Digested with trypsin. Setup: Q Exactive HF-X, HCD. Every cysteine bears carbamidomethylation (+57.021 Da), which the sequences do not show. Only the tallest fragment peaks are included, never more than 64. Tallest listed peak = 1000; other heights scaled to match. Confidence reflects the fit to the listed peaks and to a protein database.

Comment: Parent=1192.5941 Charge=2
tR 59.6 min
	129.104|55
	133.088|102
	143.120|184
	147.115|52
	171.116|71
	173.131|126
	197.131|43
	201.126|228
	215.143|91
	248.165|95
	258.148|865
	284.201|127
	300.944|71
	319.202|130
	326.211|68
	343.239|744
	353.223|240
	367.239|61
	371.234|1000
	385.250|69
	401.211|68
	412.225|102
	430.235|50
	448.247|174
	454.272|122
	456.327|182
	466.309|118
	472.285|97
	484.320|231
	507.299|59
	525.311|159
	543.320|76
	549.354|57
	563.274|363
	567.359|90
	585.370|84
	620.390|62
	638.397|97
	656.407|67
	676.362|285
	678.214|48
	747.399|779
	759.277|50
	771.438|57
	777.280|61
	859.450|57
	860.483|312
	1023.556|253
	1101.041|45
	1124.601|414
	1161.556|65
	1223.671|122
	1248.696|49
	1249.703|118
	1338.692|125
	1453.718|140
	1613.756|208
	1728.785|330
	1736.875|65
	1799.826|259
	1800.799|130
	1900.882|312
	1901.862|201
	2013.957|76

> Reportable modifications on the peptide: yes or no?
Nope.

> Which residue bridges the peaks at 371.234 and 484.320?
Here the gap is 113.086, a match for leucine or isoleucine (L/I) with its residue mass of 113.084.

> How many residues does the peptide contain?
Peptide length = 22 residues.

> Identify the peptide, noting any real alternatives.
1) SLGIITADCDDVTYIALDEATK: near certain, 99%

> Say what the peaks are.
| m/z | ion |
|---|---|
| 129.104 | y1-H2O |
| 143.120 | int. LG-CO |
| 147.115 | y1 |
| 171.116 | int. LG |
| 173.131 | a2 |
| 197.131 | int. IT-H2O |
| 201.126 | b2 |
| 215.143 | int. IT |
| 248.165 | y2 |
| 258.148 | b3 |
| 284.201 | int. LGI |
| 319.202 | y3 |
| 343.239 | a4 |
| 353.223 | b4-H2O |
| 371.234 | b4 |
| 385.250 | int. GIIT |
| 401.211 | int. ITAD |
| 430.235 | y4-H2O |
| 448.247 | y4 |
| 456.327 | a5 |
| 466.309 | b5-H2O |
| 484.320 | b5 |
| 563.274 | y5 |
| 567.359 | b6-H2O |
| 585.370 | b6 |
| 638.397 | b7-H2O |
| 656.407 | b7 |
| 676.362 | y6 |
| 747.399 | y7 |
| 771.438 | b8 |
| 860.483 | y8 |
| 1023.556 | y9 |
| 1124.601 | y10 |
| 1223.671 | y11 |
| 1338.692 | y12 |
| 1453.718 | y13 |
| 1613.756 | y14 |
| 1728.785 | y15 |
| 1799.826 | y16 |
| 1900.882 | y17 |
| 2013.957 | y18 |

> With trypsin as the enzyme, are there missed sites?
None present.

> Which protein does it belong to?
Ethanolamine carboxysome structural protein, BMC family (eutL, A0A1D2L255, Brochothrix thermosphacta), residues 35 to 56.

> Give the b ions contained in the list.
b2, b3, b4, b5, b6, b7 and b8.